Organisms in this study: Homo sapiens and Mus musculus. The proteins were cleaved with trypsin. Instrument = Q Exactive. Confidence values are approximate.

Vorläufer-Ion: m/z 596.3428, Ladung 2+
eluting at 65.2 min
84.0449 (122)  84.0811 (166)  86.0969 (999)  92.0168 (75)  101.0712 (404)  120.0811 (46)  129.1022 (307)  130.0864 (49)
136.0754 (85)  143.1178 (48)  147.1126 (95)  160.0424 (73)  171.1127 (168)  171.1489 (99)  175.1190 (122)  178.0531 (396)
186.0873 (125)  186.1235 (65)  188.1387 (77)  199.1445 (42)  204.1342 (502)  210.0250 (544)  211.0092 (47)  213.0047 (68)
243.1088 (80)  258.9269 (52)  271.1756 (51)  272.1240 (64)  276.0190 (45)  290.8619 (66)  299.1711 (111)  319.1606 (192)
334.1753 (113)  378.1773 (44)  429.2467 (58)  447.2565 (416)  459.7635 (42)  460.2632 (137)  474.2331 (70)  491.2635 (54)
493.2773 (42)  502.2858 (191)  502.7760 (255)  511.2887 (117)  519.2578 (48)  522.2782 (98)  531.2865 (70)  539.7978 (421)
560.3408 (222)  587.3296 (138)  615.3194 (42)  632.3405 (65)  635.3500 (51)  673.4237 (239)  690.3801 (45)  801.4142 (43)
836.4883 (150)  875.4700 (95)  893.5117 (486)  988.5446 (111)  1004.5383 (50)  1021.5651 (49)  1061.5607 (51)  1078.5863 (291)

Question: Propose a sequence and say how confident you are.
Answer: IGQGYLIKDGK
Estimated probability: 99%

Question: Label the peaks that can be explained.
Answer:
84.0449,imm Q-NH3
84.0811,imm K-NH3
86.0969,imm L/I
101.0712,imm Q
129.1022,y1-H2O
130.0864,y1-NH3
136.0754,imm Y
143.1178,a2
147.1126,y1
171.1127,b2
186.0873,int GQ
186.1235,y2-H2O
204.1342,y2
243.1088,int GQG
271.1756,a3
299.1711,b3
319.1606,y3
334.1753,int GYL
429.2467,y4-H2O
447.2565,y4
491.2635,a5
502.2858,y9-H2O^2+
502.7760,y9-NH3^2+
511.2887,y9^2+
519.2578,b5
531.2865,y10-NH3^2+
539.7978,y10^2+
560.3408,y5
587.3296,prec-H2O^2+
615.3194,b6-NH3
632.3405,b6
673.4237,y6
836.4883,y7
893.5117,y8
988.5446,b9
1004.5383,y9-NH3
1021.5651,y9
1061.5607,y10-NH3
1078.5863,y10

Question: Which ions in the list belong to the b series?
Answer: b2, b3, b5, b6 and b9.

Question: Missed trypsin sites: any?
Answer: 1 altogether: after K8.

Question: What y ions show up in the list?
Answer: y1, y2, y3, y4, y5, y6, y7, y8, y9 and y10.